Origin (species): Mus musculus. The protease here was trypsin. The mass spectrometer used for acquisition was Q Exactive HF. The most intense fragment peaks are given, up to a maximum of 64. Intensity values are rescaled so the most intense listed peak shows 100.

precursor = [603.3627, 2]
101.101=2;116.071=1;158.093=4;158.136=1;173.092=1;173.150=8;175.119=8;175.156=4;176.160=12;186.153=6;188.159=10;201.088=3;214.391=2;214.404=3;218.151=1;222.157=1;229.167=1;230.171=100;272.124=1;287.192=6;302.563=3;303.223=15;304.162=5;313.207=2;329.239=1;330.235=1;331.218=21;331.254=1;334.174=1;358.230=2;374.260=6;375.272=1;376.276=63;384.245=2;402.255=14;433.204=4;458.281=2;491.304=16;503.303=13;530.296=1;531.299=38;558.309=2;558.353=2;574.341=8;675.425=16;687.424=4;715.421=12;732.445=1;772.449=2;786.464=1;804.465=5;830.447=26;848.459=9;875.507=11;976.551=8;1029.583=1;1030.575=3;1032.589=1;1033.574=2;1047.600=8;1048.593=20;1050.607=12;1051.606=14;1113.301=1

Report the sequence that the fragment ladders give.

The 2+ precursor at m/z 603.3627 corresponds to a neutral mass of 1204.711 Da.

Take water plus a proton (19.018) as the start and read the y series from the C-terminus:
y1 376.276: +357.258 = K(+229.16)
y2 491.304: +115.028 = D
y4 675.425: +184.121 = a gap that could be A + L/I
y5 804.465: +129.040 = E
y6 875.507: +71.042 = A
Gap from the last y ion to MH+: 330.21 = T with the terminal +229.16

From a start of one proton (1.007), the b ions read from the N-terminal end:
b1 331.218: +330.211 = T with the terminal +229.16
b2 402.255: +71.037 = A
b3 531.299: +129.044 = E
b5 715.421: +184.122 = a gap that could be A + L/I
b6 830.447: +115.026 = D
How far from the last b ion to MH+ minus water? 357.26 = K(+229.16)

Partial sequence: [TMT6plex]-TAE[184.122]DK[TMT6plex].

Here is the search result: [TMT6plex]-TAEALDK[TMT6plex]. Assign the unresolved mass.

184.122 Da is AL, whose residues add up to 184.121.
The whole peptide comes to 1204.707 Da, against 1204.711 measured.

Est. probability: 95%
Marked peaks:
  173.092 internal AE-CO
  201.088 internal AE
  230.171 whole tag
  272.124 internal AEA
  303.223 a1
  331.218 b1
  374.260 a2
  376.276 y1
  384.245 b2-H2O
  402.255 b2
  491.304 y2
  503.303 a3
  531.299 b3
  675.425 y4
  687.424 a5
  715.421 b5
  786.464 y5-H2O
  804.465 y5
  830.447 b6
  875.507 y6